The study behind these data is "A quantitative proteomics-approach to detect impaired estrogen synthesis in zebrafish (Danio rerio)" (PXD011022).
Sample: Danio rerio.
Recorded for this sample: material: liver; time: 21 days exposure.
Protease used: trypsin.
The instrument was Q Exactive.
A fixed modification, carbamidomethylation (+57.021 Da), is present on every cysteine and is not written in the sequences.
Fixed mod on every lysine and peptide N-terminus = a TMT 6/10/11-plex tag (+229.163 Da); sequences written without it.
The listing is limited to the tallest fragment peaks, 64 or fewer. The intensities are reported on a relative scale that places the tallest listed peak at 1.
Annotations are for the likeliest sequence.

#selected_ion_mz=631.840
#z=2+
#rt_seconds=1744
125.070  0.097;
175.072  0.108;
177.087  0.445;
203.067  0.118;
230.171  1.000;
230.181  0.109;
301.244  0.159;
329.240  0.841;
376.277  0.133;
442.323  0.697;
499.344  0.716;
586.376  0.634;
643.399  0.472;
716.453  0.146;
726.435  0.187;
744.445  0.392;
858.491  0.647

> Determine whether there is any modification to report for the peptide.
No, none to report.

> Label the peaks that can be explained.
177.087	y2
329.240	b1
442.323	b2
499.344	b3
586.376	b4
643.399	b5
744.445	b6
858.491	b7
726.435	b6-H2O
301.244	a1
716.453	a6
175.072	DS-CO internal
203.067	DS internal
230.171	tag ion

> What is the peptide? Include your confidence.
* VIGSGTNLDSA (firm)

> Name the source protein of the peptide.
L-lactate dehydrogenase B-A chain (ldhba, Q9PVK4), residues 159 to 169 (not unique: other genes encoding it, 2).